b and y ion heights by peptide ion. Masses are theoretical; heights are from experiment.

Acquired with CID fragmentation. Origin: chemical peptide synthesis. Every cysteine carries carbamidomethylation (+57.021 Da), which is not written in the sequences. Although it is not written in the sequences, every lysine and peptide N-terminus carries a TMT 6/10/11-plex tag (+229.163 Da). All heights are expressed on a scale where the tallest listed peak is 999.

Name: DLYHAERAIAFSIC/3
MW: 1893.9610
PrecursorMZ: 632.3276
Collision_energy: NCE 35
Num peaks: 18
179.048 76 y1
292.133 139 y2
345.197 25 b1
379.165 114 y3
379.705 38 b4^2
415.224 13 b5^2
479.745 13 b6^2
526.233 89 y4
557.796 101 b7^2
593.314 51 b8^2
597.270 101 y5
621.345 25 b3
649.856 240 b9^2
685.375 316 b10^2
758.403 670 b4
802.425 822 b12^2
858.967 999 b13^2
1137.572 13 y10

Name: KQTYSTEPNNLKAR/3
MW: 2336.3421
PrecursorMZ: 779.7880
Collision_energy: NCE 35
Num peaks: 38
358.753 35 y4^2
408.771 82 b3^2
415.774 24 y5^2
472.796 12 y6^2
490.302 94 b4^2
521.322 999 y7^2
533.818 129 b5^2
584.342 94 b6^2
585.843 59 y8^2
587.428 106 b1
603.414 35 y3
636.367 47 y9^2
648.864 505 b7^2
679.883 35 y10^2
697.390 24 b8^2
715.487 94 b2
716.498 106 y4
754.411 82 b9^2
761.415 129 y11^2
811.433 71 b10^2
816.534 24 b3
830.541 35 y5
867.975 106 b11^2
875.968 82 y13^2
944.584 35 y6
979.598 35 b4
1041.637 447 y7
1046.604 106 b12^2
1066.630 47 b5
1082.122 294 b13^2
1167.677 35 b6
1170.679 47 y8
1271.727 24 y9
1296.720 306 b7
1358.759 47 y10
1521.822 24 y11
1622.870 12 y12
1734.943 12 b11

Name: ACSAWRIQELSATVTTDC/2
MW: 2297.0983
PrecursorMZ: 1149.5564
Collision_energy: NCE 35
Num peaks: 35
461.238 20 b2
496.171 30 y4
548.270 20 b3
595.239 20 y5
619.307 40 b4
666.340 70 b9^2
696.287 10 y6
722.882 30 b10^2
766.398 100 b11^2
767.324 40 y7
801.917 110 b12^2
805.386 40 b5
852.440 280 b13^2
854.356 20 y8
875.925 10 y15^2
901.975 190 b14^2
919.441 20 y16^2
952.499 170 b15^2
961.488 70 b6
967.440 30 y9
999.456 10 y17^2
1003.022 30 b16^2
1060.536 999 b17^2
1074.572 110 b7
1096.483 50 y10
1202.630 60 b8
1224.541 10 y11
1331.673 90 b9
1444.757 100 b10
1493.726 20 y13
1531.789 40 b11
1602.826 50 b12
1679.806 20 y14
1703.874 30 b13
1802.942 40 b14

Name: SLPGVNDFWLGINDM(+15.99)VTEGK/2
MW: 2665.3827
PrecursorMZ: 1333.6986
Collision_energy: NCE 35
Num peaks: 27
430.286 200 b2
433.297 200 y2
562.340 80 y3
584.361 80 b4
663.387 200 y4
683.429 160 b5
762.456 80 y5
797.472 120 b6
909.491 200 y6
912.499 999 b7
1024.518 40 y7
1059.567 360 b8
1119.059 200 y18^2
1138.561 240 y8
1175.601 80 y19^2
1245.646 719 b9
1251.645 80 y9
1308.667 360 y10
1358.731 559 b10
1415.752 160 b11
1421.751 240 y11
1528.836 240 b12
1607.830 160 y12
1642.879 80 b13
1754.898 320 y13
1757.906 360 b14
1983.968 80 y15

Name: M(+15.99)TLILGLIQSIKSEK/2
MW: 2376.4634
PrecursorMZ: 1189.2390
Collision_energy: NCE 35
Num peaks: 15
376.276 200 y1
591.337 200 b3
704.421 200 b4
949.608 400 y4
950.616 400 y13^2
987.611 200 b7
1001.140 200 y14^2
1001.605 400 b14^2
1100.695 400 b8
1149.724 599 y6
1277.783 400 y7
1390.867 400 y8
1560.973 999 y10
1674.057 400 y11
1787.141 200 y12

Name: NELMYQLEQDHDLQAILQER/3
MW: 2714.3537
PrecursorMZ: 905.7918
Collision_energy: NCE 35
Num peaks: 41
304.162 30 y2
344.213 30 b1
432.220 90 y3
473.256 150 b2
485.788 10 y8^2
545.304 280 y4
586.340 190 b3
611.831 120 y10^2
658.388 190 y5
669.344 40 y11^2
717.380 400 b4
729.425 360 y6
733.373 50 y12^2
797.895 30 y13^2
815.890 100 b11^2
854.437 130 y14^2
857.484 340 y7
873.404 999 b12^2
880.444 220 b5
918.466 10 y15^2
929.946 250 b13^2
970.568 460 y8
993.975 460 b14^2
999.998 30 y16^2
1008.502 350 b6
1029.494 460 b15^2
1065.518 30 y17^2
1085.595 539 y9
1121.586 210 b7
1142.578 130 b17^2
1186.581 30 y19^2
1206.607 60 b18^2
1222.654 210 y10
1250.629 210 b8
1271.128 70 b19^2
1337.681 120 y11
1378.687 80 b9
1465.739 50 y12
1493.714 190 b10
1594.782 40 y13
1707.866 20 y14

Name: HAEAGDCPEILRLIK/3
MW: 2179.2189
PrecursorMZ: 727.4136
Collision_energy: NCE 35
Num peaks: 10
376.276 200 y1
492.860 100 y6^2
567.309 200 b3
685.923 999 y9^2
695.367 400 b5
807.466 200 y12^2
810.394 500 b6
871.629 100 y5
902.982 100 b14^2
907.506 400 y14^2

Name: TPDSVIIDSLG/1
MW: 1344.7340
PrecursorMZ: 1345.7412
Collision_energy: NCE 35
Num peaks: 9
543.298 340 b3
630.330 140 b4
729.398 310 b5
842.482 430 b6
955.566 330 b7
1015.531 50 y10
1070.593 999 b8
1157.625 280 b9
1270.709 250 b10

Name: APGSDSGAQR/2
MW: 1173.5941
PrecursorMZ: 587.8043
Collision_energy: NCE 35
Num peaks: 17
175.119 40 y1
301.207 390 b1
303.178 20 y2
398.260 10 b2
431.236 10 y4
437.704 10 y9^2
455.282 20 b3
518.268 999 y5
542.314 30 b4
657.341 909 b5
720.327 10 y7
744.373 20 b6
777.349 20 y8
801.394 50 b7
872.431 70 b8
874.401 749 y9
1000.490 80 b9

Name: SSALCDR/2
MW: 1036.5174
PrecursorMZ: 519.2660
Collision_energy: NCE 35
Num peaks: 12
175.119 383 y1
290.146 50 y2
317.202 67 b1
404.234 150 b2
450.177 50 y3
475.271 416 b3
563.261 67 y4
588.355 416 b4
634.298 83 y5
721.330 117 y6
748.386 216 b5
863.413 999 b6

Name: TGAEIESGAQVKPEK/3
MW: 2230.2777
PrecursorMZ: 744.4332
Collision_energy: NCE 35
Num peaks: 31
331.218 60 b1
376.276 190 y1
388.239 40 b2
459.276 90 b3
480.318 220 y4^2
505.318 30 y2
529.852 150 y5^2
588.319 240 b4
593.882 160 y6^2
602.371 999 y3
629.400 70 y7^2
657.911 120 y8^2
701.403 519 b5
765.948 110 y10^2
815.464 949 b12^2
822.490 270 y11^2
830.446 240 b6
887.012 120 y12^2
917.478 60 b7
922.530 40 y13^2
928.512 240 b14^2
951.041 160 y14^2
959.629 250 y4
974.499 60 b8
1045.536 100 b9
1058.697 80 y5
1173.595 100 b10
1186.756 20 y6
1272.663 90 b11
1401.847 30 y9
1629.921 20 b12

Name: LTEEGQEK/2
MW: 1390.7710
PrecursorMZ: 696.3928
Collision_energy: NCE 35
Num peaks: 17
343.254 430 b1
345.703 20 y4^2
376.276 569 y1
444.302 190 b2
474.745 40 y6^2
505.318 250 y2
525.269 50 y7^2
573.345 659 b3
633.377 100 y3
690.398 739 y4
702.387 220 b4
759.409 120 b5
819.441 529 y5
887.467 270 b6
948.484 290 y6
1016.510 549 b7
1049.531 999 y7

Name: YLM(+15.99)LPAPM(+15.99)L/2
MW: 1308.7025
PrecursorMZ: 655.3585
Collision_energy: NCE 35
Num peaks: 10
279.137 30 y2
376.190 729 y3
447.227 10 y4
506.318 30 b2
544.280 330 y5
766.437 380 b4
804.399 10 y7
863.490 10 b5
934.527 999 b6
1031.580 10 b7